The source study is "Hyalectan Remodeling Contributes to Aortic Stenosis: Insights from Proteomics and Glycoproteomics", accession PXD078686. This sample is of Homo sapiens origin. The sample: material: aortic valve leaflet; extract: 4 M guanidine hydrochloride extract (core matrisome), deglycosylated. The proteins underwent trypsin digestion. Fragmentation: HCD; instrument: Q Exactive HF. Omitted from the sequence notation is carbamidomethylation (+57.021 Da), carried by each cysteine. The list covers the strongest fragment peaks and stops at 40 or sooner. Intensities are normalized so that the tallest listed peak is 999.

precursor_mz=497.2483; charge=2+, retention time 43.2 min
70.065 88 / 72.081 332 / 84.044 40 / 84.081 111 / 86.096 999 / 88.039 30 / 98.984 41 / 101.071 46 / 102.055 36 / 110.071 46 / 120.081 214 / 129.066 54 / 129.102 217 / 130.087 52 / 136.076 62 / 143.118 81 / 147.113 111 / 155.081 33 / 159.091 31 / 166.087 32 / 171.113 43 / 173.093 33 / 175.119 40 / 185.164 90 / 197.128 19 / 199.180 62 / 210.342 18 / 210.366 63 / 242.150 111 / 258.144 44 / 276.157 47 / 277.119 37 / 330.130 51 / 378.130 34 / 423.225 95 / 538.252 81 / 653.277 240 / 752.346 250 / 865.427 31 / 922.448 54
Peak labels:
| m/z | ion |
|---|---|
| 147.113 | y1 |
| 276.157 | y2 |
| 423.225 | y3 |
| 538.252 | y4 |
| 653.277 | y5 |
| 752.346 | y6 |
| 865.427 | y7 |
| 922.448 | y8 |
| 129.066 | b2 |
| 242.150 | b3 |
| 129.102 | y1-H2O |
| 130.087 | y1-NH3 |
| 258.144 | y2-H2O |
| 101.071 | a2 |
| 143.118 | internal-GL-CO |
| 171.113 | internal-GL |
| 277.119 | internal-FE |
| 330.130 | internal-VDD |
| 378.130 | internal-DDF |
| 72.081 | immonium V |
| 84.044 | immonium E-H2O |
| 84.081 | immonium K-NH3 |
| 86.096 | immonium L/I |
| 88.039 | immonium D |
| 102.055 | immonium E |
| 120.081 | immonium F |
Match: AGLVDDFEK
Confidence: 0.99
PTMs: none; Formula: C44H68N10O16; Theoretical neutral mass: 992.4815 Da; Precursor error: +0.6 ppm; Intensity explained: 84%; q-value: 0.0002; Protein match: ATP synthase peripheral stalk subunit d, mitochondrial (ATP5PD, O75947); Position in protein: 64-72; Neutral mass: 992.482 Da